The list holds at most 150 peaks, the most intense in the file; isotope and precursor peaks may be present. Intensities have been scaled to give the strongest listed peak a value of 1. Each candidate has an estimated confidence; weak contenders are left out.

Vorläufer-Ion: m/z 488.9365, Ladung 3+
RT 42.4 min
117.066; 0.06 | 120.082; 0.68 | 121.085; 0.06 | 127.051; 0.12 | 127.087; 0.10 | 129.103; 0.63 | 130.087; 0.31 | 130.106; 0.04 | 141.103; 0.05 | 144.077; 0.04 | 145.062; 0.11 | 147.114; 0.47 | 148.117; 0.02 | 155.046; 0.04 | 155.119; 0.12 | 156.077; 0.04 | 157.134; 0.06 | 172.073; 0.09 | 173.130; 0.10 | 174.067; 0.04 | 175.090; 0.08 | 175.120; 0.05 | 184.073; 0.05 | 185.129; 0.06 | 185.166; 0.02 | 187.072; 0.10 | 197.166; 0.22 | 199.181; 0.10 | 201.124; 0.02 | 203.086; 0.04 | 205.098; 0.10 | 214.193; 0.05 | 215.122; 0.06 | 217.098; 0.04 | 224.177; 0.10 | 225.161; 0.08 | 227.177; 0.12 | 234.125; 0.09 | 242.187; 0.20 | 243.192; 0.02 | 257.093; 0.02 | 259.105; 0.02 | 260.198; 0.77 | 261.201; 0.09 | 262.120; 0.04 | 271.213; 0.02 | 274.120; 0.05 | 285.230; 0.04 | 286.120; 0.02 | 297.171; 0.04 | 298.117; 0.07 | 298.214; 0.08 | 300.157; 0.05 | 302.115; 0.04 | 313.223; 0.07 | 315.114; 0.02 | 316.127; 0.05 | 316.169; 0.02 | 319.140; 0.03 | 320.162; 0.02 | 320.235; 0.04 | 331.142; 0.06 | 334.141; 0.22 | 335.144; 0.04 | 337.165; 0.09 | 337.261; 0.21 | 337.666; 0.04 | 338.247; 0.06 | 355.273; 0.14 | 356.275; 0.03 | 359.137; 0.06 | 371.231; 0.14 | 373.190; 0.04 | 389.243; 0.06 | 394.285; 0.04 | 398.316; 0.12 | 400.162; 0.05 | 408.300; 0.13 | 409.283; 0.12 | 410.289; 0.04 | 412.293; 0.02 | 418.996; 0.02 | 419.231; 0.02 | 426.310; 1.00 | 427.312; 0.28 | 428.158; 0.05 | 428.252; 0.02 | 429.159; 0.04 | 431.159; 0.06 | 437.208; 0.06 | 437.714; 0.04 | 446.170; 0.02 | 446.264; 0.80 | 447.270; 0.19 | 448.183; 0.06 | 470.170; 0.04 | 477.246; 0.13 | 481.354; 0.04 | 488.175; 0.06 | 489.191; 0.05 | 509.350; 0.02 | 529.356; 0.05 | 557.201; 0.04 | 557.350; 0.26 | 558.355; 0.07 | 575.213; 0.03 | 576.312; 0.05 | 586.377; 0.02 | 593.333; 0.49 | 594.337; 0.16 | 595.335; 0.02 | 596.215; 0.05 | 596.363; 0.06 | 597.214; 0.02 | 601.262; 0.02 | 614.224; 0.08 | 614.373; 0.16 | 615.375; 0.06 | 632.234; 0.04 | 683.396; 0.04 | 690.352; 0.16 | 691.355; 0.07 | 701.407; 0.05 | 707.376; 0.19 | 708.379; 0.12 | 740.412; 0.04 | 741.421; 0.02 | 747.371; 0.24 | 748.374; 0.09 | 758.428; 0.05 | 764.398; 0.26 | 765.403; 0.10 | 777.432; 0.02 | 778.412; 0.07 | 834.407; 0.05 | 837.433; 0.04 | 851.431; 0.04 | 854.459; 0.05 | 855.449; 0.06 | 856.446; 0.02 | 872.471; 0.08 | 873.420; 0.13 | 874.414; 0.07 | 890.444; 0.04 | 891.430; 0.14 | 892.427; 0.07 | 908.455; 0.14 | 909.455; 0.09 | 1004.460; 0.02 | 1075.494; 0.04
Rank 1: KLLAMGSGNFGEIK - 99%
Monoisotopic mass: 1463.7806 Da | Precursor mass error: +4.8 ppm | Matched intensity: 80% | Observed mass: 1463.788 Da
Marked peaks: internal-GS-28 117.066, imm(F) 120.082, imm(F)+i 121.085, internal-GS-18 127.051, y(1)-18 129.103, y(1)-17 130.087, y(1)-18+i 130.106, internal-GN-28 144.077, internal-GS 145.062, y(1) 147.114, y(1)+i 148.117, internal-LA-28 157.134, internal-GN 172.073, internal-AM-28 175.090, internal-LA 185.129, internal-GE 187.072, internal-LL-28 199.181, internal-AM 203.086, internal-FG 205.098, a(2) 214.193, y(4)-17^2 215.122, b(2)-18 224.177, b(2)-17 225.161, internal-LL 227.177, internal-NF-28 234.125, b(2) 242.187, b(2)+i 243.192, internal-SGN 259.105, y(2) 260.198, y(2)+i 261.201, internal-NF 262.120, y(5)^2 297.171, internal-LLA 298.214, internal-GEI 300.157, internal-GSGN 316.127, internal-LAM 316.169, internal-GNF 319.140, internal-FGE 334.141, internal-FGE+i 335.144, b(3)-18 337.261, b(3)-17 338.247, b(3) 355.273, b(3)+i 356.275, y(3)-18 371.231, internal-LAMG 373.190, y(3) 389.243, a(4) 398.316, b(4)-18 408.300, b(4)-17 409.283, b(4)-17+i 410.289, b(4) 426.310, b(4)+i 427.312, y(4)-18 428.252, y(4) 446.264, y(4)+i 447.270, internal-NFGE 448.183, a(5) 529.356, b(5) 557.350, b(5)+i 558.355, a(6) 586.377, y(5) 593.333, y(5)+i 594.337, y(5)+2i 595.335, b(6)-18 596.363, b(6) 614.373, b(6)+i 615.375, b(7)-18 683.396, y(6)-17 690.352, y(6)-17+i 691.355, b(7) 701.407, y(6) 707.376, y(6)+i 708.379, b(8)-18 740.412, b(8)-18+i 741.421, y(7)-17 747.371, y(7)-17+i 748.374, b(8) 758.428, y(7) 764.398, y(7)+i 765.403, y(8)-17 834.407, y(8) 851.431, b(9)-18 854.459, b(9)-17 855.449, b(9)-17+i 856.446, b(9) 872.471, y(9)-18 890.444, y(9)-17 891.430, y(9)-17+i 892.427, y(9) 908.455, y(9)+i 909.455

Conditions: The sample was obtained from Homo sapiens. The method of fragmentation was HCD.